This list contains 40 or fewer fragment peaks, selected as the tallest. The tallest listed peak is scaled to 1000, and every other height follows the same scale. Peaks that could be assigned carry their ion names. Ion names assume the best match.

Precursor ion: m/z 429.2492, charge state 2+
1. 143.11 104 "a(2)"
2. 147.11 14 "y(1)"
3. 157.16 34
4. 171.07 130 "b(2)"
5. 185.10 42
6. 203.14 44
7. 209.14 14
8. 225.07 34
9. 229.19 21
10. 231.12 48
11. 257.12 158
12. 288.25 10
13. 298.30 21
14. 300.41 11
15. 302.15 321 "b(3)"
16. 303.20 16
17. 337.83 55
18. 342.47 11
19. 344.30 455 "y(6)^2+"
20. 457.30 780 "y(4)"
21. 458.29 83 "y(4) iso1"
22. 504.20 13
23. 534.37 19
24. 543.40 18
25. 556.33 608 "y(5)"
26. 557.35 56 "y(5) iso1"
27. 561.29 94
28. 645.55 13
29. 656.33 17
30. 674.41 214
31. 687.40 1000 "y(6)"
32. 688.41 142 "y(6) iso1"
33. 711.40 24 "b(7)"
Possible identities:
#1 GLMVPNVK (confidence 98%)
Precursor error: -0.2 ppm; Cleavages seen: 4 of 7; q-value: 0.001; Measured neutral mass: 856.484 Da

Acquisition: The sample: organism: Bdellovibrio bacteriovorus; material: cells; extract: sucrose gradient top fraction (soluble cytosolic proteins); method: LTQ Orbitrap Velos, CID, 120 min stepped gradient. The peptides come from proteins digested with trypsin. MS/MS fragmentation: CID. The fragment scans are low resolution (about ±0.5 m/z).